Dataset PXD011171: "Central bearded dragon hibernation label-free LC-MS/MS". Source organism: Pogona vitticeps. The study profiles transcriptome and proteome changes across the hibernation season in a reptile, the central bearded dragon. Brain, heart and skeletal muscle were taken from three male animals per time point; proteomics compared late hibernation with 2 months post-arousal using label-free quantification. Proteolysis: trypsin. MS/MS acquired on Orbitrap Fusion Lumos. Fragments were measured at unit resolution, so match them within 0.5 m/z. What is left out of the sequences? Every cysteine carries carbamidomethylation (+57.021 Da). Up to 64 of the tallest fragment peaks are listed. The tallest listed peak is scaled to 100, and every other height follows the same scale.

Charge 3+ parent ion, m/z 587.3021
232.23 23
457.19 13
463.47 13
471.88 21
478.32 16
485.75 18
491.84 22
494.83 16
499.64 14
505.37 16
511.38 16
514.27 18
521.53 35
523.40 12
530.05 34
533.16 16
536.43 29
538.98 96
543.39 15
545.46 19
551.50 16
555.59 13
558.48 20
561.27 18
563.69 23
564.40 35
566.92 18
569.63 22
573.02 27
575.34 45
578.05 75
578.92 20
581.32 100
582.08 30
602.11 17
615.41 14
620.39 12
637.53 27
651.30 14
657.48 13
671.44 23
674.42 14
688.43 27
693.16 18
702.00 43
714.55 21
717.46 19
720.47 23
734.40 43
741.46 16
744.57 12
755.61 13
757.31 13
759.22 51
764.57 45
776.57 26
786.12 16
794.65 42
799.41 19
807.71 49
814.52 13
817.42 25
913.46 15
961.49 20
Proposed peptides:
* ATGKEALQNLNDKSDR, firm
Molecular formula: C71H122N24O28
Precursor mass error: -0.9 ppm
Matched intensity: 26%
Bonds covered: 9 of 15
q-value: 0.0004
Precursor neutral mass: 1758.884 Da
Residues whose order the peaks leave open: A1-T2, G3-K4, A6-L7, K13-R16
Peak labels:
581.32,precursor-H2O+++
734.40,y6
702.00,y12++
794.65,y14++
530.05,y14+++
637.53,y11++
671.44,b7
961.49,y8
799.41,b8
545.46,y9++
505.37,y4
913.46,b9
457.19,b9++
620.39,y5